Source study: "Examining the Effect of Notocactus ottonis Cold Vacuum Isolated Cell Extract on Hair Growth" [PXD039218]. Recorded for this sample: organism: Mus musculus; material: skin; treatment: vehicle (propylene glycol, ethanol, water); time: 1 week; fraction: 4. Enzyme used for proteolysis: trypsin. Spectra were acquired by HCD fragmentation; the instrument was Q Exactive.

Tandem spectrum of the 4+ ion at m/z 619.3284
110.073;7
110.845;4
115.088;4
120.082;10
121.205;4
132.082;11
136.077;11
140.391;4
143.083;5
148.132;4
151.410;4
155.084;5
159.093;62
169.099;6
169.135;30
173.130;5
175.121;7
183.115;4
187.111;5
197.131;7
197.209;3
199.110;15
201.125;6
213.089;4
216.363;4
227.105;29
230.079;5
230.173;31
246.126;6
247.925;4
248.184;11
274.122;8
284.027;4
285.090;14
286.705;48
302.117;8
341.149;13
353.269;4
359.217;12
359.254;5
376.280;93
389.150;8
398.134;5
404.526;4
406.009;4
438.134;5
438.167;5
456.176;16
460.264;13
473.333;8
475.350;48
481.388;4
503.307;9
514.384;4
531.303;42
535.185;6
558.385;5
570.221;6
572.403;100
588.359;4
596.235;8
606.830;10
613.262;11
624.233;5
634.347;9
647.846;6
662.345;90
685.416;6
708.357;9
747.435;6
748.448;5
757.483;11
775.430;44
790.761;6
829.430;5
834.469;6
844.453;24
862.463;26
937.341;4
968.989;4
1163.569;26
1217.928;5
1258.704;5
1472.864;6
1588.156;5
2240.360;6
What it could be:
1. [+229.1629]-ETAMLSWDVPENDGGAPVK[+229.1629] (99%)
Chemical formula: C103[13C]8H174N24[15N]2O35S | Calculated mass: 2473.2565 Da | Bonds covered: 12 of 18 | Order not fixed by the main ion series: W7-D8, P10-D13, G14-A16
Peak assignments: W immonium at 159.093, int. AP at 169.099, int. VP-CO at 169.135, int. LS-CO at 173.130, int. LS-H2O at 183.115, int. VP at 197.131, int. PE-CO at 199.110, int. LS at 201.125, int. PE at 227.105, int. ND at 230.079, cleaved tag at 230.173, int. SW-CO at 246.126, int. SW at 274.122, y3^2 at 286.705, int. WD at 302.117, int. PEN at 341.149, b1 at 359.217, y1-NH3 at 359.254, y1 at 376.280, int. SWD at 389.150, int. PEND at 456.176, b2 at 460.264, y2 at 475.350, a3 at 503.307, b3 at 531.303, int. PENDGG at 570.221, y3 at 572.403, y10^2 at 606.830, a4 at 634.347, b4 at 662.345, a5 at 747.435, y6 at 757.483, b5 at 775.430, a6 at 834.469, b6-H2O at 844.453, b6 at 862.463, b8 at 1163.569